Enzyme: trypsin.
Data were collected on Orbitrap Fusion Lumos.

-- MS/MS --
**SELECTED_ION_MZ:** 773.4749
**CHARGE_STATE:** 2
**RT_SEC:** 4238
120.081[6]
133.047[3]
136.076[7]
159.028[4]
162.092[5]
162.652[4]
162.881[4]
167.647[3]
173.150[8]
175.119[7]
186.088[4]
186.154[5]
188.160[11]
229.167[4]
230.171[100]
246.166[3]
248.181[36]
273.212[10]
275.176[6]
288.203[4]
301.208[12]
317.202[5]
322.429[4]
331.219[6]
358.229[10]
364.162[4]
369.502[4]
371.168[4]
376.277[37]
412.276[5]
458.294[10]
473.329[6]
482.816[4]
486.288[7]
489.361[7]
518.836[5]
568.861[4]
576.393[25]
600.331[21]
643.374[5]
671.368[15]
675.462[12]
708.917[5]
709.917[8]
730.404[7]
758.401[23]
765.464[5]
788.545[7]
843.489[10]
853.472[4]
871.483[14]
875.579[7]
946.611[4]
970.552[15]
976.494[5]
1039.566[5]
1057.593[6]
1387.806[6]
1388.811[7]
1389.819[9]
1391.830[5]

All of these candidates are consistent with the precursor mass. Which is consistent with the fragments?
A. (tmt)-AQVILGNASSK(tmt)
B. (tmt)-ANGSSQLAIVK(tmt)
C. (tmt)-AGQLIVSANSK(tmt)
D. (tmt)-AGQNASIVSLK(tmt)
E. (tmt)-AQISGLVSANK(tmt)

The peptide is (tmt)-AGQNASIVSLK(tmt) (D). b and y ions matched to peaks: 2 for A, 2 for B, 4 for C, 16 for D and 2 for E.

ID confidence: very strong, 99%
Peak identities: y1 = 376.277, y2 = 489.361, y3 = 576.393, y4 = 675.462, y5 = 788.545, y6 = 875.579, y7 = 946.611, b1 = 301.208, b2 = 358.229, b3 = 486.288, b4 = 600.331, b5 = 671.368, b6 = 758.401, b7 = 871.483, b8 = 970.552, b9 = 1057.593, b7-H2O = 853.472, b9-H2O = 1039.566, a1 = 273.212, a3 = 458.294, a5 = 643.374, a6 = 730.404, a7 = 843.489, internal GQ = 186.088, internal GQNA = 371.168, whole tag = 230.171